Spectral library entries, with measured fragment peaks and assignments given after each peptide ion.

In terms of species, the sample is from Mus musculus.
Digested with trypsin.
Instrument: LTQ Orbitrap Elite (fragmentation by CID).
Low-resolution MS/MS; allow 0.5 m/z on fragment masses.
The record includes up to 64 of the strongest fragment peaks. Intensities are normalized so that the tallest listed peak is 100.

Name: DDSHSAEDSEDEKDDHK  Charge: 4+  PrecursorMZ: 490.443
[185.02,2]
[231.01,4] <b2>
[284.09,3] <y2>
[298.32,2]
[362.46,2]
[371.76,4]
[377.37,2]
[386.32,4]
[400.80,2]
[406.62,3]
[418.99,2]
[420.30,2]
[429.38,3]
[440.91,2]
[441.96,1]
[443.71,3]
[445.92,2]
[446.89,1]
[447.88,2]
[452.26,100]
[452.92,6]
[454.96,1]
[457.42,6]
[458.28,43]
[458.99,2]
[461.88,6]
[466.39,4]
[467.29,1]
[470.28,3]
[471.26,4]
[472.49,2]
[473.20,2]
[475.42,4]
[476.50,3]
[477.41,7]
[478.94,7]
[481.07,8]
[481.75,48]
[482.68,1]
[517.29,2]
[548.07,2]
[549.25,1]
[551.84,3] <y9++>
[552.94,3]
[559.09,3]
[559.70,2]
[571.03,16] <y15-H2O+++>
[571.78,4]
[577.15,38] <y15+++>
[578.00,2]
[593.37,6]
[594.81,5]
[600.37,5]
[604.02,2]
[605.03,2]
[609.37,7]
[610.20,2]
[615.75,1]
[620.85,1]
[627.43,1]
[642.38,2] <y5>
[664.86,2]
[673.68,3]
[674.36,3]
Match confidence: near certain

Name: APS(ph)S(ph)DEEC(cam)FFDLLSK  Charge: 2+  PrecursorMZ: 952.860
[347.19,8] <y3>
[460.26,8] <y4>
[575.38,11] <y5>
[618.13,6] <b5>
[722.38,15] <y6>
[747.09,7] <b6>
[761.88,6]
[771.05,21]
[771.89,8]
[803.57,7]
[820.07,8] <y13-H3PO4++>
[830.92,7]
[840.27,7]
[846.05,9]
[850.26,7]
[855.00,71]
[855.88,16]
[866.18,6]
[868.57,8] <y14-H3PO4++ or y13++>
[869.36,10] <y7>
[870.61,11]
[876.07,8] <b7>
[877.11,7]
[881.20,6]
[895.06,18]
[895.78,7]
[903.97,100] <prec-H3PO4++>
[904.83,23]
[907.97,10]
[908.89,14]
[909.87,9]
[913.30,10]
[914.31,21]
[914.96,8]
[917.19,8] <y14++>
[917.98,8]
[919.16,23]
[920.25,25]
[921.10,9]
[922.66,12]
[923.48,13]
[924.69,8]
[927.25,18]
[928.30,29]
[929.43,11]
[930.21,8]
[931.25,7]
[932.46,12]
[934.83,14]
[939.34,9]
[940.53,26]
[982.75,6]
[1029.54,21] <y8>
[1030.57,12] <y8 isotope>
[1085.23,6] <b9-H3PO4>
[1158.53,10] <y9>
[1159.48,6] <y9 isotope>
[1287.41,7] <y10>
[1288.54,7]
[1377.97,6]
[1445.35,8] <b11>
[1446.32,9]
[1573.57,6] <b13-H3PO4>
[1671.44,6] <b13>
Match confidence: near certain

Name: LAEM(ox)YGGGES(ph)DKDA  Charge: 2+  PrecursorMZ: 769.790
[430.19,3] <y4-H2O>
[597.27,2]
[614.96,2]
[618.75,3] <b12-H3PO4++>
[621.22,4]
[621.84,2]
[628.96,1]
[649.54,1]
[653.34,1]
[657.19,2]
[658.50,1]
[661.44,2]
[670.38,37]
[671.30,32]
[672.28,13]
[675.26,2]
[676.36,5] <b13-H3PO4++>
[677.61,2]
[678.25,1]
[689.00,2]
[692.59,2]
[697.86,1]
[703.57,2]
[711.49,9]
[712.34,6]
[713.48,1]
[716.39,2]
[720.92,100] <prec-H3PO4++>
[721.91,2]
[725.40,11] <b13++>
[730.72,3]
[731.73,3]
[734.09,1]
[736.63,8]
[737.55,7]
[738.25,3] <b7>
[740.72,3]
[741.42,1]
[745.49,2]
[746.84,2]
[750.03,6]
[751.40,7]
[752.60,7]
[753.38,6]
[756.00,2]
[756.68,1]
[757.59,1]
[758.57,2]
[759.60,1]
[760.64,11] <prec-H2O++>
[846.10,1]
[858.43,2]
[883.88,2]
[904.19,2]
[911.48,1]
[915.21,3] <y9>
[916.26,1] <y9 isotope>
[924.30,2]
[939.11,2]
[953.23,1]
[1046.30,2]
[1078.33,2]
[1339.57,2]
[1340.42,2]
Match confidence: near certain